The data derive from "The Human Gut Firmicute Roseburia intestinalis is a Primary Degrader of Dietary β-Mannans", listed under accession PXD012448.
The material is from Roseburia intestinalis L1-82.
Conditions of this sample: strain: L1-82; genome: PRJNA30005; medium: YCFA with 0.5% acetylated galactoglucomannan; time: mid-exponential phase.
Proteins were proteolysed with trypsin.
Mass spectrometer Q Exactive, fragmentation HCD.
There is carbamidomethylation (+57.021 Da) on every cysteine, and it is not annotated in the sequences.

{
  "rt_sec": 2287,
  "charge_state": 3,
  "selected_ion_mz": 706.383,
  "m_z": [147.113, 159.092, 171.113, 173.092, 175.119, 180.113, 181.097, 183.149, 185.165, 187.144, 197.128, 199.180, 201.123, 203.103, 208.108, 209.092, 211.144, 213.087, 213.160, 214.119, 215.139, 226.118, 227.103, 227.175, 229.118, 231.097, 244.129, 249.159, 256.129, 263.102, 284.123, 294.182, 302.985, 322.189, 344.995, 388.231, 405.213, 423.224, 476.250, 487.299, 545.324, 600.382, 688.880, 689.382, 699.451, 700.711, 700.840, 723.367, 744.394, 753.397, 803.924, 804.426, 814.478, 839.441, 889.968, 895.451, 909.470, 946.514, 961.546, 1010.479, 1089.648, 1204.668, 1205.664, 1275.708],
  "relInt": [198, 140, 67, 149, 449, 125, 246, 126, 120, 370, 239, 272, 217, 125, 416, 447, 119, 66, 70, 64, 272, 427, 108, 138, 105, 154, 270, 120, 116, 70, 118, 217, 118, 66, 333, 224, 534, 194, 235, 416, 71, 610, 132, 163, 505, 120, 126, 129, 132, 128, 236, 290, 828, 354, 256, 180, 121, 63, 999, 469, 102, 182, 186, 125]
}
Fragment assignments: 961.55 (y_8), 814.48 (y_7), 600.38 (y_5), 699.45 (y_6), 1010.48 (b_10-H2O), 175.12 (y_1), 209.09 (b_2-NH3), 226.12 (b_2), 487.30 (y_4), 208.11 (b_2-H2O), 187.14 (LT-CO internal), 839.44 (y_15++), 804.43 (y_14++ isotope), 215.14 (LT internal), 244.13 (DK internal), 889.97 (y_16++), 197.13 (LT-H2O internal), 803.92 (y_14++), 388.23 (y_3), 423.22 (b_4-NH3), 1205.66 (y_10 isotope), 1204.67 (y_10), 895.45 (b_9-H2O), 689.38 (y_12++ isotope), 231.10 (TE internal), 173.09 (TA internal), 744.39 (y_13-H2O++), 688.88 (y_12++), 723.37 (b_7-H2O), 753.40 (y_13++), 700.84 (b_13-H2O++), 183.15 (PL-CO internal), 1275.71 (y_11), 203.10 (TE-CO internal), 185.17 (VL-CO internal), 700.71 (parent-NH3+++), 211.14 (PL internal), 1089.65 (y_9), 545.32 (y_9++), 263.10 (FD internal), 213.16 (VL internal), 213.09 (TE-H2O internal), 214.12 (VN internal), 946.51 (y_17++)
Putative peptide: QPLTATETADKFDVLVNVR
Reliability: near certain
Not ruled out: none
Modified residues: none
Calculated mass: 2116.1164 Da
Share of listed intensity explained: 76%
Cleavages seen: 16 of 18
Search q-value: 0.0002
Protein: Small ribosomal subunit protein uS9 (rpsI, C7G8L2)
Species: Roseburia intestinalis
Residues the ladder does not order: Q1-P2, N17-V18